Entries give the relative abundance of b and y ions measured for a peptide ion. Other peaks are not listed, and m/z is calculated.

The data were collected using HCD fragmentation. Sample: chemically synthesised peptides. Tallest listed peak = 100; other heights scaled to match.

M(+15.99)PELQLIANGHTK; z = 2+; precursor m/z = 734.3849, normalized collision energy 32
[147.113,15] <y1>,
[245.095,71] <b2>,
[248.160,32] <y2>,
[374.138,84] <b3>,
[385.219,17] <y3>,
[442.241,28] <y4>,
[487.222,30] <b4>,
[556.284,19] <y5>,
[615.281,29] <b5>,
[627.321,98] <y6>,
[660.867,30] <y12^2+>,
[728.365,19] <b6>,
[740.405,85] <y7>,
[853.489,100] <y8>,
[981.548,84] <y9>,
[1094.632,82] <y10>,
[1223.674,38] <y11>,
[1320.727,17] <y12>

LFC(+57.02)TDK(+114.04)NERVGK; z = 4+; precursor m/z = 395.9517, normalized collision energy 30
[147.113,34] <y1>,
[204.134,31] <y2>,
[261.160,18] <b2>,
[294.677,6] <y5^2+>,
[303.203,14] <y3>,
[315.514,3] <y7^3+>,
[351.698,19] <y6^2+>,
[387.539,4] <y9^3+>,
[421.190,5] <b3>,
[440.882,18] <y10^3+>,
[459.304,27] <y4>,
[472.767,35] <y7^2+>,
[489.905,12] <y11^3+>,
[530.281,41] <y8^2+>,
[580.805,100] <y9^2+>,
[588.346,24] <y5>,
[660.820,74] <y10^2+>,
[702.389,50] <y6>,
[944.527,8] <y7>,
[1059.554,7] <y8>

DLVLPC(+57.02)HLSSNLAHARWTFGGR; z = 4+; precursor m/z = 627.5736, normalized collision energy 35
[175.119,15] <y1>,
[229.118,100] <b2>,
[328.187,37] <b3>,
[363.190,1] <y9^3+>,
[441.271,1] <b4>,
[475.751,3] <y8^2+>,
[518.268,2] <b9^2+>,
[537.278,1] <y5>,
[544.281,8] <y9^2+>,
[579.799,7] <y10^2+>,
[603.980,30] <y16^3+>,
[636.341,5] <y11^2+>,
[657.324,22] <y17^3+>,
[657.672,24] <b17^3+>,
[689.674,89] <y18^3+>,
[693.363,4] <y12^2+>,
[723.357,2] <y6>,
[727.369,30] <y19^3+>,
[736.879,10] <y13^2+>,
[760.392,3] <y20^3+>,
[780.395,42] <y14^2+>,
[836.937,28] <y15^2+>,
[905.466,28] <y16^2+>,
[985.482,9] <y17^2+>,
[986.005,8] <b17^2+>,
[1034.008,10] <y18^2+>,
[1035.529,3] <b9>

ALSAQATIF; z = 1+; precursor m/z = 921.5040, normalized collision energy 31
[185.128,56] <b2>,
[272.160,65] <b3>,
[279.170,12] <y2>,
[343.198,54] <b4>,
[471.256,100] <b5>,
[542.293,75] <b6>,
[643.341,58] <b7>

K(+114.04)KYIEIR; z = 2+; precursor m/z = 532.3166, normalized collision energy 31
[175.119,26] <y1>,
[288.203,52] <y2>,
[371.240,29] <b2>,
[411.248,3] <y6^2+>,
[417.246,15] <y3>,
[530.330,24] <y4>,
[534.303,8] <b3>,
[647.388,6] <b4>,
[693.393,100] <y5>,
[776.430,16] <b5>,
[821.488,33] <y6>,
[889.514,5] <b6>

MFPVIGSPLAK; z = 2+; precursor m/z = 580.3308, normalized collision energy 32
[147.113,13] <y1>,
[218.150,7] <y2>,
[279.116,13] <b2>,
[376.169,4] <b3>,
[428.287,23] <y4>,
[441.276,70] <y9^2+>,
[475.237,3] <b4>,
[514.811,4] <y10^2+>,
[515.319,6] <y5>,
[572.340,42] <y6>,
[685.424,100] <y7>,
[784.493,29] <y8>,
[881.545,59] <y9>,
[1028.614,2] <y10>

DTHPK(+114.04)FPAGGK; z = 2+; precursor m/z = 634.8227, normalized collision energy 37
[147.113,20] <y1>,
[204.134,25] <y2>,
[217.082,2] <b2>,
[261.156,51] <y3>,
[332.193,16] <y4>,
[354.141,42] <b3>,
[429.246,100] <y5>,
[451.194,2] <b4>,
[458.256,36] <y8^2+>,
[469.230,2] <b7^2+>,
[526.785,18] <y9^2+>,
[576.314,55] <y6>,
[577.309,12] <y10^2+>,
[693.331,12] <b5>,
[818.452,12] <y7>,
[840.400,14] <b6>,
[915.505,87] <y8>,
[1008.490,4] <b8>,
[1052.564,1] <y9>,
[1065.511,3] <b9>,
[1122.533,2] <b10>

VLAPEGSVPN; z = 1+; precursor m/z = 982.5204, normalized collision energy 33
[213.160,27] <b2>,
[230.114,100] <y2>,
[284.197,23] <b3>,
[329.182,24] <y3>,
[381.250,45] <b4>,
[510.292,16] <b5>,
[567.314,34] <b6>,
[654.346,45] <b7>,
[699.331,54] <y7>,
[753.414,39] <b8>

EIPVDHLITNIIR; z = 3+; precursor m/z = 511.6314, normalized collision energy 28
[175.119,3] <y1>,
[243.134,6] <b2>,
[288.203,4] <y2>,
[308.692,1] <y5^2+>,
[401.287,3] <y3>,
[490.306,5] <y8^2+>,
[515.330,7] <y4>,
[547.819,10] <y9^2+>,
[597.354,8] <y10^2+>,
[616.378,24] <y5>,
[645.880,100] <y11^2+>,
[729.462,13] <y6>,
[842.546,6] <y7>,
[979.605,2] <y8>,
[1094.632,3] <y9>

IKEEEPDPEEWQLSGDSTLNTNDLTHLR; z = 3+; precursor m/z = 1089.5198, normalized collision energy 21
[175.119,11] <y1>,
[242.186,33] <b2>,
[425.262,11] <y3>,
[500.271,11] <b4>,
[629.314,67] <b5>,
[692.863,22] <y12^2+>,
[822.403,22] <y15^2+>,
[841.394,67] <b7>,
[868.464,22] <y7>,
[878.945,22] <y16^2+>,
[969.511,11] <y8>,
[1036.014,22] <y18^2+>,
[1067.489,11] <b9>,
[1092.503,11] <b19^2+>,
[1149.524,11] <b20^2+>,
[1213.583,89] <y21^2+>,
[1319.623,100] <y23^2+>,
[1448.665,11] <y25^2+>,
[1513.187,44] <y26^2+>

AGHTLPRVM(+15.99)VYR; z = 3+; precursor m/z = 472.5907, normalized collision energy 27
[129.066,2] <b2>,
[175.119,4] <y1>,
[266.125,20] <b3>,
[338.182,1] <y2>,
[367.172,6] <b4>,
[437.251,7] <y3>,
[468.758,29] <y7^2+>,
[480.257,4] <b5>,
[525.300,29] <y8^2+>,
[539.795,1] <b10^2+>,
[575.824,100] <y9^2+>,
[584.286,1] <y4>,
[621.327,1] <b11^2+>,
[644.353,6] <y10^2+>,
[672.864,4] <y11^2+>,
[683.354,1] <y5>